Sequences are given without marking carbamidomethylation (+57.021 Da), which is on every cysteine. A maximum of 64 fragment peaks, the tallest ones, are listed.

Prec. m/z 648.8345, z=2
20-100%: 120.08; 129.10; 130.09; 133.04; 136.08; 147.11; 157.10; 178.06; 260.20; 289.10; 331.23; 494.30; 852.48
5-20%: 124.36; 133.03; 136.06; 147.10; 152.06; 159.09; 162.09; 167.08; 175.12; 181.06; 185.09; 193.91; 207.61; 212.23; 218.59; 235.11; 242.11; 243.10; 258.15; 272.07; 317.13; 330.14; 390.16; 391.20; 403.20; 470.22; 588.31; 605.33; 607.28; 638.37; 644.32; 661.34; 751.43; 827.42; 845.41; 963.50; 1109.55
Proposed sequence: GVCQTTGVYALK (firm, 99%)
Monoisotopic mass: 1295.6544 Da
Bond coverage: 8 of 11
Neutral mass: 1295.654 Da
Annotated peaks: imm(Y) = 136.08, imm(C(cam)) = 133.04, a2 = 129.10, y1 = 147.11, y4 = 494.30, y2 = 260.20, b2 = 157.10, y3 = 331.23, y8 = 852.48, int. CQ = 289.10, y1-NH3 = 130.09, y7 = 751.43, int. YA = 235.11, b3 = 317.13, int. GVYA = 391.20

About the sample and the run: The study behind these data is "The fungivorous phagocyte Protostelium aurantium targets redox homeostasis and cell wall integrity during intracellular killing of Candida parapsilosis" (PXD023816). The study covers Lodderomyces parapsilosis and Planoprotostelium fungivorum. Sample conditions: material: amoeba trophozoite cytoplasmic granules; medium: 2 mM phosphate buffer with Candida parapsilosis as food; extract: 2% acetic acid extract of membrane pellet, 10 kDa concentrated. Proteins were proteolysed with trypsin. Data acquired on Q Exactive HF.